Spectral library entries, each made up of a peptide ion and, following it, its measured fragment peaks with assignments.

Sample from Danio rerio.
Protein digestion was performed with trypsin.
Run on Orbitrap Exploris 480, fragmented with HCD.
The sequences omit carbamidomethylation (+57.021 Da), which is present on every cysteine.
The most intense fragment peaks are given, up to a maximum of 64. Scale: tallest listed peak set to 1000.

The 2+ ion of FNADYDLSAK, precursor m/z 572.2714
110.0715 = 98
120.0808 = 1000 (imm. F)
129.1023 = 495 (y1-H2O+)
133.0435 = 145
136.0756 = 346 (imm. Y)
143.1183 = 90
147.0443 = 66
147.1130 = 102 (y1+)
157.1344 = 63
166.0539 = 119
166.0867 = 113
175.0884 = 65
185.0563 = 105
185.1296 = 95
187.1081 = 894
203.0670 = 90
215.1034 = 164
215.1390 = 66
216.1347 = 60
217.0995 = 137
226.1198 = 126
229.1549 = 61
235.1080 = 815
237.1228 = 146
242.1503 = 76
245.0921 = 99 (b2-NH3+)
260.1614 = 70
262.1207 = 126 (b2+)
263.1024 = 187
272.1246 = 342
277.1206 = 84
286.1404 = 74
305.1821 = 75 (y3+)
313.1879 = 105
328.1876 = 93
333.0884 = 61
339.2047 = 76
357.2133 = 81
358.2175 = 175
374.1712 = 105
391.2022 = 152
392.1460 = 84
399.2238 = 131
407.1796 = 58
418.2675 = 61 (y4+)
458.2608 = 55
488.2409 = 55
552.2280 = 72
587.3045 = 58
615.2526 = 56
632.2825 = 594
639.2672 = 218
691.3413 = 110
696.3567 = 148 (y6+)
736.3186 = 77
745.3657 = 90
752.3473 = 174
811.3837 = 114 (y7+)
816.3942 = 85
863.3851 = 79
881.3915 = 120
882.4100 = 225
883.4300 = 73
996.4583 = 109 (y9+)
P(correct): 99%

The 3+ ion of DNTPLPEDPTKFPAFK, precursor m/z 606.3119
118.0867 = 90
120.0808 = 528 (imm. F)
129.1025 = 255 (y1-H2O+)
130.0866 = 77 (y1-NH3+)
136.0761 = 107
147.1135 = 117 (y1+)
166.0871 = 135
183.1491 = 250
185.0567 = 76
185.0933 = 107
185.1653 = 287
187.1441 = 176
195.0412 = 61
199.1083 = 142
201.1244 = 100
202.0836 = 97 (a2+)
211.1450 = 82
212.0672 = 79 (b2-H2O+)
213.0514 = 81 (b2-NH3+)
213.1601 = 249
215.1392 = 102
219.1499 = 327
221.1286 = 68
227.1028 = 193
229.1192 = 92
229.1560 = 68
230.0777 = 475 (b2+)
243.1343 = 98
247.1451 = 203
280.1682 = 72
285.1217 = 79
294.1842 = 109 (y2+)
331.1254 = 93 (b3+)
342.1308 = 171 (int. PED)
342.2021 = 330
358.1993 = 323
376.1893 = 253
392.2191 = 66
453.2081 = 61
462.2730 = 191 (y4+)
468.2749 = 188 (y8++)
489.2656 = 59
500.2970 = 279
500.7924 = 97
525.7894 = 103 (y9++)
535.3151 = 61
588.7695 = 96
597.2827 = 75
609.3429 = 87 (y5+)
638.8345 = 1000 (y11++)
695.3734 = 99 (y12++)
702.3995 = 104
743.9052 = 150 (y13++)
797.3831 = 61
815.5061 = 81
902.5189 = 158
935.5476 = 264 (y8+)
963.5062 = 61
964.4938 = 136
997.4477 = 120
999.5756 = 187
1050.5732 = 92 (y9+)
1276.6509 = 198 (y11+)
1277.6761 = 108
P(correct): 99%